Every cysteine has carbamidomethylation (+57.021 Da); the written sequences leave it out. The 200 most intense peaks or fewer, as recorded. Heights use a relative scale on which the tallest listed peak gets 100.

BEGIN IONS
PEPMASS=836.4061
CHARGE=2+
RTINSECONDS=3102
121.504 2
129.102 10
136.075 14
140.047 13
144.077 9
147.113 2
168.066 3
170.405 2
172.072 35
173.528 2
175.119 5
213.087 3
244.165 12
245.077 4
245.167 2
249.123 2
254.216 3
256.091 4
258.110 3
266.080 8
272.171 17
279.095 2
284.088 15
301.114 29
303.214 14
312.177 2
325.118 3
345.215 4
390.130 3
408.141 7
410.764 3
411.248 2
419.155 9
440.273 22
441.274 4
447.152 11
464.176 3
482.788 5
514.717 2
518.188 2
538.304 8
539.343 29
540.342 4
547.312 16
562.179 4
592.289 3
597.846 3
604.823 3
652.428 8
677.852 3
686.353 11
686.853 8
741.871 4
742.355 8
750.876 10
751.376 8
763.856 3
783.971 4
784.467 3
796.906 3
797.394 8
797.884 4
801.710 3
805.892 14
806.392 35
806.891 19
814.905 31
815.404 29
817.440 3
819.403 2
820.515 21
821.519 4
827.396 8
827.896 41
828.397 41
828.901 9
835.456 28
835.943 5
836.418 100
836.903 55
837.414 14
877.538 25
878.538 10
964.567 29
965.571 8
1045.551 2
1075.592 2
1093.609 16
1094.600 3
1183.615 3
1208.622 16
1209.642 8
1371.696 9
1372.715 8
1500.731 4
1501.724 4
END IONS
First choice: [+43.0058]-QEYDESGPAIVHRK (0.80)
Precursor neutral mass: 1670.798 Da
Fragment assignments:
* 827.896 = precursor-NH3++
* 828.397 = precursor-NH3++ M+1
* 172.072 = b1+
* 301.114 = b2+
* 539.343 = y4+
* 964.567 = y9+
* 877.538 = y8+
* 440.273 = y3+
* 820.515 = y7+
* 1093.609 = y10+
* 547.312 = y10++
* 284.088 = b2-NH3+
* 303.214 = y2+
* 136.075 = Y immonium
* 686.353 = y12++
* 447.152 = b3-NH3+
* 878.538 = y8+ M+1
* 750.876 = y13++
* 129.102 = y1-H2O+
* 144.077 = a1+
* 1371.696 = y12+
* 828.901 = precursor-NH3++ M+2
* 965.571 = y9+ M+1
* 827.396 = precursor-H2O++
* 652.428 = y5+
* 538.304 = y10-H2O++
* 751.376 = y13++ M+1
* 742.355 = y13-NH3++
* 686.853 = y12++ M+1
* 408.141 = internal EYD
* 482.788 = y9++
* 1500.731 = y13+
* 540.342 = y4+ M+1
* 562.179 = b4-NH3+
* 741.871 = y13-H2O++
* 245.077 = internal DE
* 441.274 = y3+ M+1
* 821.519 = y7+ M+1
* 1501.724 = y13+ M+1
* 410.764 = y7++
* 604.823 = y11++
* 464.176 = b3+
* 390.130 = internal EYD-H2O
* 279.095 = internal YD
* 147.113 = y1+
* 1075.592 = y10-H2O+

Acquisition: The sample under study is from Nematostella vectensis. Proteins were proteolysed with trypsin. Acquisition: HCD on Q Exactive.